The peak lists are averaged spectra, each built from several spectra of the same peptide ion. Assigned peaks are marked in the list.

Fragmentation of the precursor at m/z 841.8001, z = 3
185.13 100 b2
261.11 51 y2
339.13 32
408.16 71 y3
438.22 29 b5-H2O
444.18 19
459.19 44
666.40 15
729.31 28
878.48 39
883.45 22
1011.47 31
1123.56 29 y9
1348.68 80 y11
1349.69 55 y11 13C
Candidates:
1) LAIGTLSIDKYPQIQFDLVFNK [60%]

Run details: Sampled organism(s): Zea mays. Dissociation method: HCD. Fragment tolerance: 0.5 m/z.